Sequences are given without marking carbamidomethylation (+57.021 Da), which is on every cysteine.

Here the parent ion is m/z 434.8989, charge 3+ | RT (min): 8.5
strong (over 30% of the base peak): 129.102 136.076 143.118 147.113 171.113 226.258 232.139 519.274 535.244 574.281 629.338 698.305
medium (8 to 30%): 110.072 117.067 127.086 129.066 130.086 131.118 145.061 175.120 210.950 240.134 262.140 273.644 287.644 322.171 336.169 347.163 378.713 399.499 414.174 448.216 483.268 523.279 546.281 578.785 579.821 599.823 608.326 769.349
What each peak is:
a2 117.067
y1-H2O 129.102
y1-NH3 130.086
b2 145.061
y1 147.113
b3-H2O 240.134
y2 262.140
b5++ 287.644
b6++ 336.169
y4 519.274
y8++ 523.279
a5 546.281
b5 574.281
y9++ 579.821
y10-NH3++ 599.823
y10++ 608.326
Sequence: SGIRCPIEKDK (0.99)
PTMs: only the fixed ones; Elemental formula: C54H95N17O18S; Monoisotopic mass: 1301.6762 Da; Share of listed intensity explained: 34%; Bonds covered: 8 of 10; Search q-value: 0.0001

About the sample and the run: The proteins were cleaved with trypsin. Instrument for these spectra: Orbitrap Exploris 480.